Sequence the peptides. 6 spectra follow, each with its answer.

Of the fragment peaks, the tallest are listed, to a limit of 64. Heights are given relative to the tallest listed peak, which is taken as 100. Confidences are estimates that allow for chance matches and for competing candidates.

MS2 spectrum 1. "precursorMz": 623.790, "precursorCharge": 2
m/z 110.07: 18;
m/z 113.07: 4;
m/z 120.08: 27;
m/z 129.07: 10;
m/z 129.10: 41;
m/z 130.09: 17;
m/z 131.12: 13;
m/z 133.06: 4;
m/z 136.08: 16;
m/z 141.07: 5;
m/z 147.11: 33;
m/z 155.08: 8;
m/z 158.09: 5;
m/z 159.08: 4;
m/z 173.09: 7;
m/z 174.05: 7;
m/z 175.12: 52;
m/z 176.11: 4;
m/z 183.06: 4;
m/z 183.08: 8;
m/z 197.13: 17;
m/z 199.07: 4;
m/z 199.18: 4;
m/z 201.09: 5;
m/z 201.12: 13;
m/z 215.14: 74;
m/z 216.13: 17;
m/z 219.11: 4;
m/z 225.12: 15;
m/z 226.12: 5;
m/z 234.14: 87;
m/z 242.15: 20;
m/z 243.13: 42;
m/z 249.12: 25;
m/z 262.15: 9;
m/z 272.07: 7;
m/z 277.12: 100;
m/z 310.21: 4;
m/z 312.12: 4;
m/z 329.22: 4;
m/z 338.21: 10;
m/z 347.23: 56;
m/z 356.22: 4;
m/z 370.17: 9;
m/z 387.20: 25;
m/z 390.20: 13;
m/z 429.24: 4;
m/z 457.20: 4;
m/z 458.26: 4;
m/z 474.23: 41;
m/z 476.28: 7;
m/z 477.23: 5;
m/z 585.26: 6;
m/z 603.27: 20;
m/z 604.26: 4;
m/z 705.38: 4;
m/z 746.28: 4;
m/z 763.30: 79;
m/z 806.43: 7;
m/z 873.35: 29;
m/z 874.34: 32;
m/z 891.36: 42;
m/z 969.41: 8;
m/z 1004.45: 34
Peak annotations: 175.12 = y(1) +R, 387.20 = y(3) +PD, 474.23 = y(4) +S, 603.27 = y(5) +E, 763.30 = y(6) +C(+57.02), 891.36 = y(7) +Q, 1004.45 = y(8) +L, 243.13 = b(2) +EL, 356.22 = b(3) +L, 158.09 = y(1)-17, 370.17 = y(3)-17, 457.20 = y(4)-17, 585.26 = y(5)-18, 746.28 = y(6)-17, 873.35 = y(7)-18, 874.34 = y(7)-17, 225.12 = b(2)-18, 338.21 = b(3)-18, 215.14 = a(2), 242.15 = internal-LQ
Best hit: ELLQC(+57.02)ESPDR
Match confidence: 99%
PTMs: carbamidomethylation on C5
Molecular formula: C50H83N15O20S
Intensity explained: 46%
Cleavages seen: 7 of 9
Order not fixed by the main ion series: E1-L2, P8-D9

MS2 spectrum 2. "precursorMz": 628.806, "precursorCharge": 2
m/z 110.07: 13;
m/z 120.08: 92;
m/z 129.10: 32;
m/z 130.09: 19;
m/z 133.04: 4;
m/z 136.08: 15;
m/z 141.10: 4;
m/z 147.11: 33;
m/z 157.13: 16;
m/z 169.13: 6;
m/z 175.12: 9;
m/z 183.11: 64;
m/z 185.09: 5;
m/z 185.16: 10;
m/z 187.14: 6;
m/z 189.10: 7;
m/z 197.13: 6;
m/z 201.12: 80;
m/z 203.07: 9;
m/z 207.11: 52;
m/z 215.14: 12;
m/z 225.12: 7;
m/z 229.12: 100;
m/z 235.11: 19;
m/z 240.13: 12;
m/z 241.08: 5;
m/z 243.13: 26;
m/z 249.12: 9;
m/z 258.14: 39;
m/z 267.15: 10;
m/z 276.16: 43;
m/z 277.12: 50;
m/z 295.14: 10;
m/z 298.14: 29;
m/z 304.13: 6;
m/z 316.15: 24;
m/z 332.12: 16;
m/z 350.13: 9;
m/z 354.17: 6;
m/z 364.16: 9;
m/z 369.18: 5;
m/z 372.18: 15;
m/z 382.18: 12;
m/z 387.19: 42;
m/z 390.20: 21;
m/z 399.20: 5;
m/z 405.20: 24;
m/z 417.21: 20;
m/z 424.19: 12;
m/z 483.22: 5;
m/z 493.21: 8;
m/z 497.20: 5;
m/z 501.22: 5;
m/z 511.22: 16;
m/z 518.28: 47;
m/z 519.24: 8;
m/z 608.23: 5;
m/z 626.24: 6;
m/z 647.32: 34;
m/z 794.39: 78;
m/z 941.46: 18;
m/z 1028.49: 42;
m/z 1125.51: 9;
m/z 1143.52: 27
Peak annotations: 147.11 = y(1) +K, 276.16 = y(2) +E, 405.20 = y(3) +E, 518.28 = y(4) +L, 647.32 = y(5) +E, 794.39 = y(6) +F, 941.46 = y(7) +F, 1028.49 = y(8) +S, 1143.52 = y(9) +D, 229.12 = b(2) +LD, 316.15 = b(3) +S, 129.10 = y(1)-18, 130.09 = y(1)-17, 258.14 = y(2)-18, 387.19 = y(3)-18, 1125.51 = y(9)-18, 298.14 = b(3)-18, 201.12 = a(2), 203.07 = internal-DS, 207.11 = internal-SF-28, 215.14 = internal-EL-28, 225.12 = internal-EL-18, 235.11 = internal-SF, 243.13 = internal-EL, 249.12 = internal-FE-28, 267.15 = internal-FF-28, 277.12 = internal-FE, 295.14 = internal-FF, 332.12 = internal-DSF-18, 350.13 = internal-DSF, 354.17 = internal-ELE-18, 364.16 = internal-SFF-18, 372.18 = internal-ELE, 382.18 = internal-SFF, 390.20 = internal-FEL, 424.19 = internal-FFE, 497.20 = internal-DSFF, 501.22 = internal-ELEE, 511.22 = internal-SFFE, 519.24 = internal-FELE, 120.08 = Imm-F
Best hit: LDSFFELEEK
Match confidence: 99%
PTMs: none
Molecular formula: C58H85N11O20
Intensity explained: 83%
Cleavages seen: 9 of 9
Order not fixed by the main ion series: none

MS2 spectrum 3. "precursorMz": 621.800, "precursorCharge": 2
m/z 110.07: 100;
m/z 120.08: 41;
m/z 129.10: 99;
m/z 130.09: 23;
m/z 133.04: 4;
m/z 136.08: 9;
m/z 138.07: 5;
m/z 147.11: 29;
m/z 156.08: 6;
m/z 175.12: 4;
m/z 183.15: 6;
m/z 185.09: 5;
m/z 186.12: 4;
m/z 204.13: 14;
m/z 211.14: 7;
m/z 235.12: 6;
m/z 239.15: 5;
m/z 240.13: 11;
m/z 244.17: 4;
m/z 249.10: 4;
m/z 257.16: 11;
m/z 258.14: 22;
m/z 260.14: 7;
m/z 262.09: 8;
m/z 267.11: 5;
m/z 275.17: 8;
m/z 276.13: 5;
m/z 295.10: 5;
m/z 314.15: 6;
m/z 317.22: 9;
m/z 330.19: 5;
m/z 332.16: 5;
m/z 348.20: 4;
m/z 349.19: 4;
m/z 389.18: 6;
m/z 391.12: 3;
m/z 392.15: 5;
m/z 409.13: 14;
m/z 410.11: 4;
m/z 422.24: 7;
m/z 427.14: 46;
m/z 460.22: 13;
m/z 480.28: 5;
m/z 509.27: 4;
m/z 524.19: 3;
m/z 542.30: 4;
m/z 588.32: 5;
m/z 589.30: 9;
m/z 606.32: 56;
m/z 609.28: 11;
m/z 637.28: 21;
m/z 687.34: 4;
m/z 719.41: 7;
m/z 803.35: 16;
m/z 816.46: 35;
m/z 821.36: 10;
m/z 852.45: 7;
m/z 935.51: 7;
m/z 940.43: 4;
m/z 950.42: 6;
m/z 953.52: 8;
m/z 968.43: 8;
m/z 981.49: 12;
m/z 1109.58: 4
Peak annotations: 147.11 = y(1) +K, 275.17 = y(2) +Q, 422.24 = y(3) +F, 509.27 = y(4) +S, 606.32 = y(5) +P, 719.41 = y(6) +L, 816.46 = y(7) +P, 953.52 = y(8) +H, 427.14 = b(3) +C(+57.02)EH, 524.19 = b(4) +P, 637.28 = b(5) +L, 821.36 = b(7) +PS, 968.43 = b(8) +F, 129.10 = y(1)-18, 130.09 = y(1)-17, 257.16 = y(2)-18, 258.14 = y(2)-17, 588.32 = y(5)-18, 589.30 = y(5)-17, 935.51 = y(8)-18, 409.13 = b(3)-18, 803.35 = b(7)-18, 950.42 = b(8)-18, 133.04 = a(1), 262.09 = a(2), 609.28 = a(5), 940.43 = a(8), 183.15 = internal-PL-28, 185.09 = internal-PS, 211.14 = internal-PL, 235.12 = internal-HP, 249.10 = internal-EH-18, 267.11 = internal-EH, 276.13 = internal-FQ, 314.15 = internal-PSF-18, 332.16 = internal-PSF, 348.20 = internal-HPL, 460.22 = internal-PSFQ, 110.07 = Imm-H, 120.08 = Imm-F
Best hit: C(+57.02)EHPLPSFQK
Match confidence: 99%
PTMs: carbamidomethylation on C1
Molecular formula: C55H83N15O16S
Intensity explained: 83%
Cleavages seen: 8 of 9
Order not fixed by the main ion series: C1-E2

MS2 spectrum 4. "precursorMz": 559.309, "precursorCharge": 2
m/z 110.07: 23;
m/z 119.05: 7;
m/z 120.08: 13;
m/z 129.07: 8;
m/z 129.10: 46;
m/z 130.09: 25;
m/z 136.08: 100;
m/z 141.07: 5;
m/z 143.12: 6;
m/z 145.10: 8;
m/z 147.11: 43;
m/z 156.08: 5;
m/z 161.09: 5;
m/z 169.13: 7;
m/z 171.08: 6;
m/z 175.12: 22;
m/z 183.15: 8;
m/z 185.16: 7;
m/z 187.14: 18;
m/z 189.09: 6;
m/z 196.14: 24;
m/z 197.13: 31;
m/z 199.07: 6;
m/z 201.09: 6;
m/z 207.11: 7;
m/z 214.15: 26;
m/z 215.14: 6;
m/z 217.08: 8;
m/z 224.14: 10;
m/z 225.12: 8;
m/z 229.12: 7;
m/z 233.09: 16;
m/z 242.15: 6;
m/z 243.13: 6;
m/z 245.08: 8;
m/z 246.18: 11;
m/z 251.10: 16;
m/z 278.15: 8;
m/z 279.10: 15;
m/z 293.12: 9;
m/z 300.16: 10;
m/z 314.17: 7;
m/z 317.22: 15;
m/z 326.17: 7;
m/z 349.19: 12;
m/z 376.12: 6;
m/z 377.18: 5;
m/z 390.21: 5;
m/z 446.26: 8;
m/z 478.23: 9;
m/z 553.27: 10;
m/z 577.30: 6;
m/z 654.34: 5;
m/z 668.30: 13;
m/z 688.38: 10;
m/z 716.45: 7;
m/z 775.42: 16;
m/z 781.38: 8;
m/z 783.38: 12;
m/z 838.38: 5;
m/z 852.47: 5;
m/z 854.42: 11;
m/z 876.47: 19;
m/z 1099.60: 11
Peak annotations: 147.11 = y(1) +K, 246.18 = y(2) +V, 317.22 = y(3) +A, 446.26 = y(4) +E, 688.38 = y(6) +EL, 775.42 = y(7) +S, 876.47 = y(8) +T, 242.15 = b(2) +QL, 129.10 = y(1)-18, 130.09 = y(1)-17, 224.14 = b(2)-18, 225.12 = b(2)-17, 326.17 = b(3)-17, 654.34 = b(6)-18, 783.38 = b(7)-18, 854.42 = b(8)-18, 214.15 = a(2), 300.16 = internal-EAV, 314.17 = internal-LEA
Best hit: QLTSELEAVK
Match confidence: 99%
PTMs: none
Molecular formula: C48H84N12O18
Intensity explained: 36%
Cleavages seen: 7 of 9
Order not fixed by the main ion series: Q1-L2, E5-L6

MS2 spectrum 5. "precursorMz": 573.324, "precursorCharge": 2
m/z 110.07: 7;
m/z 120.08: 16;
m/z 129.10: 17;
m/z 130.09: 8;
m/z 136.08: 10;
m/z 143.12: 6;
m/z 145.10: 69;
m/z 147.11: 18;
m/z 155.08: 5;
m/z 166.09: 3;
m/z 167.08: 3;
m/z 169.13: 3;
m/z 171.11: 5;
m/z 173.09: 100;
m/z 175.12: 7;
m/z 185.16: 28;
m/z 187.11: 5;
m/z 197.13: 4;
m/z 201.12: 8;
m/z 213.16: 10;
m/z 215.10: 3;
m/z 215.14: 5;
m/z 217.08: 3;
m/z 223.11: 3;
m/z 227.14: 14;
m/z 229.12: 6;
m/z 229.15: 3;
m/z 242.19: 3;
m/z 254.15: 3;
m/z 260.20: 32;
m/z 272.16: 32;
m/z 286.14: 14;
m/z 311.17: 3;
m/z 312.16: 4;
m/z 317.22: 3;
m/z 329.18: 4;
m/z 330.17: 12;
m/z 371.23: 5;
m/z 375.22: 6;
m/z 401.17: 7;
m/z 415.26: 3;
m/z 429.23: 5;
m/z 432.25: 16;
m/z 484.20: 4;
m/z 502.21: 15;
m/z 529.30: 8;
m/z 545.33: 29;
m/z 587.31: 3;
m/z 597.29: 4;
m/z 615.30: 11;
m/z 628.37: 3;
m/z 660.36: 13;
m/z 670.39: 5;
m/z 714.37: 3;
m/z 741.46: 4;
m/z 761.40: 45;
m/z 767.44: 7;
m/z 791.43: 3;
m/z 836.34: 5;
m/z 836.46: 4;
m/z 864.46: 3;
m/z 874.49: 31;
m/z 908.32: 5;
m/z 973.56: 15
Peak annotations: 147.11 = y(1) +K, 260.20 = y(2) +I, 375.22 = y(3) +D, 432.25 = y(4) +G, 545.33 = y(5) +I, 660.36 = y(6) +D, 761.40 = y(7) +T, 874.49 = y(8) +I, 973.56 = y(9) +V, 173.09 = b(2) +TA, 272.16 = b(3) +V, 129.10 = y(1)-18, 130.09 = y(1)-17, 242.19 = y(2)-18, 429.23 = y(8)-17^2, 155.08 = b(2)-18, 254.15 = b(3)-18, 145.10 = a(2), 143.12 = internal-AV-28, 171.11 = internal-AV, 185.16 = internal-VI-28, 197.13 = internal-IT-18, 201.12 = internal-DI-28, 213.16 = internal-VI, 215.14 = internal-IT, 217.08 = internal-TD, 229.12 = internal-DI, 286.14 = internal-DIG, 312.16 = internal-ITD-18, 330.17 = internal-ITD, 401.17 = internal-DIGD
Best hit: TAVITDIGDIK
Match confidence: 99%
PTMs: none
Molecular formula: C50H88N12O18
Intensity explained: 76%
Cleavages seen: 9 of 10
Order not fixed by the main ion series: T1-A2

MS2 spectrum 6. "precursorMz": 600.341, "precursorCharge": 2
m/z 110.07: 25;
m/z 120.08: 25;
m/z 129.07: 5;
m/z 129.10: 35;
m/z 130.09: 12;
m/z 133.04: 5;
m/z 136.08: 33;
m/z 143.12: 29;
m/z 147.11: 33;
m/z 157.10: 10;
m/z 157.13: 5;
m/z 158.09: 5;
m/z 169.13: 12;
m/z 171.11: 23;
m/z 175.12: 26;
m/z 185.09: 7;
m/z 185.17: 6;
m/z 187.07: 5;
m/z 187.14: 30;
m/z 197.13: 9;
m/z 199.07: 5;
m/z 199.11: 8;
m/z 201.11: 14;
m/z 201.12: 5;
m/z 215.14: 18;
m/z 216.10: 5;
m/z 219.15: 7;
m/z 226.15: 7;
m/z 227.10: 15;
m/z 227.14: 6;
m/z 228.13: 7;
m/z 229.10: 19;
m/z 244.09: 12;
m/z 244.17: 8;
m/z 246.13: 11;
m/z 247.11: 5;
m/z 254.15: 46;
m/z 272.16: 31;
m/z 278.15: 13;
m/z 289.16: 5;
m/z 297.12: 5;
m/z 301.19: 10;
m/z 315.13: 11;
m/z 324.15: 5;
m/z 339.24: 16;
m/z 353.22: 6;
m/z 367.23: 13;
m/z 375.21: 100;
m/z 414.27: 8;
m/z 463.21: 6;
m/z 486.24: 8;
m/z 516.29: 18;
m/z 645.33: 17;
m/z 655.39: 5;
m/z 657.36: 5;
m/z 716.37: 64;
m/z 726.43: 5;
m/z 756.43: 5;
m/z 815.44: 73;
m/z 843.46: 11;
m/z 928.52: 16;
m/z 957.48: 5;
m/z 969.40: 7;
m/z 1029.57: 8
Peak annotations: 175.12 = y(1) +R, 289.16 = y(2) +N, 516.29 = y(4) +NI, 645.33 = y(5) +E, 716.37 = y(6) +A, 815.44 = y(7) +V, 928.52 = y(8) +I, 1029.57 = y(9) +T, 171.11 = b(2) +GL, 272.16 = b(3) +T, 158.09 = y(1)-17, 254.15 = b(3)-18, 367.23 = b(4)-18, 143.12 = a(2), 244.17 = a(3), 297.12 = internal-AEN-18, 315.13 = internal-AEN
Best hit: GLTIVAENINR
Match confidence: 99%
PTMs: none
Molecular formula: C51H90N16O17
Intensity explained: 39%
Cleavages seen: 8 of 10
Order not fixed by the main ion series: G1-L2, N8-I9

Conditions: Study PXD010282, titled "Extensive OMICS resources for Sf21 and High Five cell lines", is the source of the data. The study covers Spodoptera frugiperda and Trichoplusia ni. Proteolysis was carried out with trypsin. The peak lists were processed by MaxQuant, which moves fragments of known charge to their 1+ m/z.